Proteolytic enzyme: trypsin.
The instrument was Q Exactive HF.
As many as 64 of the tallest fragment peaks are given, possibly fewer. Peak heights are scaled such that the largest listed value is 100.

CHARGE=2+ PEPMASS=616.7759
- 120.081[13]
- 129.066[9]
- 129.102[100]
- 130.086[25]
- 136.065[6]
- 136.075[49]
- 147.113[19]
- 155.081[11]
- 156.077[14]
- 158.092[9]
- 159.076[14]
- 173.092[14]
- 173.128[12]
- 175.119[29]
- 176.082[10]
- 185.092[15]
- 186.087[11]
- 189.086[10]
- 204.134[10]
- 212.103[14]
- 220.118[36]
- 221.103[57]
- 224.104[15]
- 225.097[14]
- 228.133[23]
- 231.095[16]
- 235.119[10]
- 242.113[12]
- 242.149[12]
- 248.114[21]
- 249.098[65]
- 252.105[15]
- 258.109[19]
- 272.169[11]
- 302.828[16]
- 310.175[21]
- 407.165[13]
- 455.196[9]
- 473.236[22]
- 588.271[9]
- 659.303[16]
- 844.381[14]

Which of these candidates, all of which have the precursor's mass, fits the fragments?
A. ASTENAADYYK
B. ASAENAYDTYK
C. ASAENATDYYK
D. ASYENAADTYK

Option: A; peptide: ASTENAADYYK.

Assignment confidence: very strong
Annotated peaks: 147.11 y1, 310.18 y2, 473.24 y3, 588.27 y4, 659.30 y5, 844.38 y7, 159.08 b2, 129.10 y1-H2O, 130.09 y1-NH3, 242.11 b3-H2O, 258.11 int(AAD), 136.08 imm Y